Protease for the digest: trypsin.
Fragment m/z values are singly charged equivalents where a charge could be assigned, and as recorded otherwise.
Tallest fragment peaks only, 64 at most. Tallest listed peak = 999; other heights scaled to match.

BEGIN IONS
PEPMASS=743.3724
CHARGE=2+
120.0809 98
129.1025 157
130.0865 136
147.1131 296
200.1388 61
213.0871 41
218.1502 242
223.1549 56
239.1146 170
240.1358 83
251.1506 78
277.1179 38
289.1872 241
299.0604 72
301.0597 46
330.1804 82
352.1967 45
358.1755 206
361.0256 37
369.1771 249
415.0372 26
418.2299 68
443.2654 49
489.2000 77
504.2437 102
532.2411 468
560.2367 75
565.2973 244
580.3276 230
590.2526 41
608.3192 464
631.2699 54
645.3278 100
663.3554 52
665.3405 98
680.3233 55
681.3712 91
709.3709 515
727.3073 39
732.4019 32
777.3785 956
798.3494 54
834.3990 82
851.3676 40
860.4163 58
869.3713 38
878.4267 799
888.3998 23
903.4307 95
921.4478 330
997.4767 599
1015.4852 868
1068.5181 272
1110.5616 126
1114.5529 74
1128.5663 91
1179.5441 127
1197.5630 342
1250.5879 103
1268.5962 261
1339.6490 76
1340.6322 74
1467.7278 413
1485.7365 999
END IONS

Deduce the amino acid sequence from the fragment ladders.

Precursor m/z = 743.3724, charge = 2+, neutral mass = 1484.730 Da.

y fragments, read from the C-terminus, starting with one water and one proton (19.018):
y1 147.1131: +128.0953 = K
y2 218.1502: +71.0371 = A
y3 289.1872: +71.0370 = A
y4 418.2299: +129.0427 = E
y5 565.2973: +147.0674 = F
y6 680.3233: +115.0260 = D
y7 777.3785: +97.0552 = P
y8 878.4267: +101.0482 = T
y9 1015.4852: +137.0585 = H
y10 1128.5663: +113.0811 = L/I
The whole peptide (MH+) lies 357.17 above the last y ion, matching residues not identified by this step

Reading from the N-terminal end, the b series starts at a proton (1.007):
b ion 358.1755: +357.1682 = residues not identified by this step
b ion 608.3192: +250.1437 = a gap that fits H + L/I (order open)
b ion 709.3709: +101.0517 = T
b ion 921.4478: +212.0769 = a gap that fits D + P (order open)
b ion 1068.5181: +147.0703 = F
b ion 1197.5630: +129.0449 = E
b ion 1268.5962: +71.0332 = A
The last b ion falls 199.13 short of MH+ minus water, which corresponds to a gap that fits A + K (order open)

So far the sequence reads (357.1682 Da)LHTPDFEAAK, with masses in place of the unread parts. I and L are not distinguished.

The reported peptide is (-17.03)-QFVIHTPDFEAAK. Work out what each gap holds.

(-17.03)-QFV accounts for the 357.1682 gap (calc. 357.169).
Whole peptide: calculated 1484.730 Da, measured 1484.730.

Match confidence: very high
What each peak is:
147.11: y1 +K
218.15: y2 +A
289.19: y3 +A
418.23: y4 +E
565.30: y5 +F
680.32: y6 +D
777.38: y7 +P
878.43: y8 +T
1015.49: y9 +H
1128.57: y10 +I
358.18: b3 +(-17.03)-QFV
608.32: b5 +IH
709.37: b6 +T
921.45: b8 +PD
1068.52: b9 +F
1197.56: b10 +E
1268.60: b11 +A
129.10: y1-H2O
130.09: y1-NH3
200.14: y2-H2O
860.42: y8-H2O
997.48: y9-H2O
1110.56: y10-H2O
903.43: b8-H2O
1179.54: b10-H2O
1250.59: b11-H2O
330.18: a3
580.33: a5
681.37: a6
1485.74: p
213.09: internal PD
223.15: internal IH-CO
239.11: internal HT
251.15: internal IH
277.12: internal FE
352.20: internal IHT
489.20: internal PDFE
560.24: internal PDFEA
631.27: internal PDFEAA
120.08: Imm-F